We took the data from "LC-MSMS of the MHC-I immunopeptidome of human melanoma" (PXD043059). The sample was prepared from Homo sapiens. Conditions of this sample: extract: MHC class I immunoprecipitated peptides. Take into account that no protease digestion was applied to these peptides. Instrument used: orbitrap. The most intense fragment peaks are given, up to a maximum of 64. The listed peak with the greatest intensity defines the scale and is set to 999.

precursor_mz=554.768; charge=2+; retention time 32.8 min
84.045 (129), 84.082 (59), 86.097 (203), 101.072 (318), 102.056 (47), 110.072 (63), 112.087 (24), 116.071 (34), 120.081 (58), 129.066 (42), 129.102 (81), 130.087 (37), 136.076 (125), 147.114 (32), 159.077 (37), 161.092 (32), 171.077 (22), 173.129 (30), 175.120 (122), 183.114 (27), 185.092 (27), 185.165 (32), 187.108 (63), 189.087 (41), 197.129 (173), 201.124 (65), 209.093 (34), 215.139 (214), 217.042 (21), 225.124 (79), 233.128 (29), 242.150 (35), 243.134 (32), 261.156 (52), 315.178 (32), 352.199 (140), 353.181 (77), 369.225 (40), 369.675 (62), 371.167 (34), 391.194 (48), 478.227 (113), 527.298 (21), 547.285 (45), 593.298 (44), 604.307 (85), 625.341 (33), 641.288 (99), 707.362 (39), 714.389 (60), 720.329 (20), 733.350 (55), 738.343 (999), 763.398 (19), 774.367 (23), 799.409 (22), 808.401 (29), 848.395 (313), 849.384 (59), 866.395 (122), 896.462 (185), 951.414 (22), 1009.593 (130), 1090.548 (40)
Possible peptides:
* EIQPYSSER	0.99
Mods: none; Calculated monoisotopic mass: 1107.5197 Da; Explained intensity: 59%; Organism: Homo sapiens
Ion assignments: immonium E-H2O = 84.045 | immonium L/I = 86.097 | immonium Q = 101.072 | a1 = 102.056 | immonium R-NH3 = 112.087 | immonium Y = 136.076 | y1 = 175.120 | a2 = 215.139 | b2-H2O = 225.124 | IQ internal = 242.150 | b2 = 243.134 | b3-H2O = 353.181 | y6++ = 369.675 | y3 = 391.194 | y4 = 478.227 | y5 = 641.288 | y6-H2O = 720.329 | y6 = 738.343 | y7-H2O = 848.395 | y7 = 866.395